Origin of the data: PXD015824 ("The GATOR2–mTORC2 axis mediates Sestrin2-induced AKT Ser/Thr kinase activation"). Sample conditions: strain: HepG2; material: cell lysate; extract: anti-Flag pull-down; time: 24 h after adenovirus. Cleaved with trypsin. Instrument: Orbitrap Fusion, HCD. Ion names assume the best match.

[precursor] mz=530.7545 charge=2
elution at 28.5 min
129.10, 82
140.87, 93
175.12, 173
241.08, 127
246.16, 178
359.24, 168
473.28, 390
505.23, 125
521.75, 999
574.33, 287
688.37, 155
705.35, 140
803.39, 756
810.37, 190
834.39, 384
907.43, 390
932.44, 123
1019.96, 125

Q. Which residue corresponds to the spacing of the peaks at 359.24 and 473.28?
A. Between the peaks lies a gap of 114.04, matching asparagine (N), for which the residue mass is 114.04.

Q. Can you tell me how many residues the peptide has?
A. 9 residues long.

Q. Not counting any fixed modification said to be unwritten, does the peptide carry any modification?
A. No modifications to list.

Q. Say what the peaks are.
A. [(175.12, "y1"), (246.16, "y2"), (359.24, "y3"), (473.28, "y4"), (574.33, "y5"), (688.37, "y6"), (803.39, "y7"), (932.44, "y8"), (241.08, "b2-NH3"), (521.75, "precursor-H2O(2+)")]

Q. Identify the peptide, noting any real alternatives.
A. QEDNTNLAR - firm

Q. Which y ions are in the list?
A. y1, y2, y3, y4, y5, y6, y7 and y8.

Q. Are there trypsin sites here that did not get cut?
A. Zero.

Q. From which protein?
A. Protein arginine N-methyltransferase 5 (PRMT5, O14744), residues 128 to 136.